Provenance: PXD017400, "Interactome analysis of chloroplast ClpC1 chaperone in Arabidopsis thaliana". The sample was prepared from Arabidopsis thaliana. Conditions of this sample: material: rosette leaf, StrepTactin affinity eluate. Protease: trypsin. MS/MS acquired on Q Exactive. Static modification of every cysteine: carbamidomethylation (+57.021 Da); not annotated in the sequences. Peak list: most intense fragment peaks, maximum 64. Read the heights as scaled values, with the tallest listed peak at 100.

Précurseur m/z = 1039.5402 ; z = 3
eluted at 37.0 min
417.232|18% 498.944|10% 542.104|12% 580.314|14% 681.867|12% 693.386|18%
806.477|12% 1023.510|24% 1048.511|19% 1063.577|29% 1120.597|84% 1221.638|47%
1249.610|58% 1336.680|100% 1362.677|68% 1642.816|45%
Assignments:
m/z 580.314: y4
m/z 693.386: y5
m/z 806.477: y6
m/z 1063.577: y9
m/z 1120.597: y10
m/z 1221.638: y11
m/z 1336.680: y12
m/z 1023.510: b9
m/z 1249.610: b11
m/z 1362.677: b12
Possible identities:
1. DSILQSIHEPELISAFDTGGAELLYEIR 0.90
Cleavages seen: 10 of 27
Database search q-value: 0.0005
Observed mass: 3115.599 Da
Order not fixed by the main ion series: D1-E9, P10-E11, I13-F16, G20-E22, Y25-R28